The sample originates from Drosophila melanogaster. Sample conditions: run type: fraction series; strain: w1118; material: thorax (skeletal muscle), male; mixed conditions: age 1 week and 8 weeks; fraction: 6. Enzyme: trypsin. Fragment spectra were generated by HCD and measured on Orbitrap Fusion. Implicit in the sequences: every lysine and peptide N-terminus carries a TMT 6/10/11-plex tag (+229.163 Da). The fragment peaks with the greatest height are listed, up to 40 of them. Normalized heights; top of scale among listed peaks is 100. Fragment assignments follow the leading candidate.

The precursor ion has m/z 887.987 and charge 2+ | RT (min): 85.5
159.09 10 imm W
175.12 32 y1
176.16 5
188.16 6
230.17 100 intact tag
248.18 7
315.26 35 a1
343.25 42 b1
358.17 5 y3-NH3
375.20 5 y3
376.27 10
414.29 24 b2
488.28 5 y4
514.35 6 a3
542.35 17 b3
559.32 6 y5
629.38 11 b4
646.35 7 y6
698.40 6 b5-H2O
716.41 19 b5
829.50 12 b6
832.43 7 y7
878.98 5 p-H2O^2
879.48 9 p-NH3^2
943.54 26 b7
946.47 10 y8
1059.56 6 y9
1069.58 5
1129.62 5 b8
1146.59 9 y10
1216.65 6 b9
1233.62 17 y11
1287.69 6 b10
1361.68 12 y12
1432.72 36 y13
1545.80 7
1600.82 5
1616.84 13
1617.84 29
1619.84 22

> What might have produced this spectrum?
IAQSSINWSALAER [99%]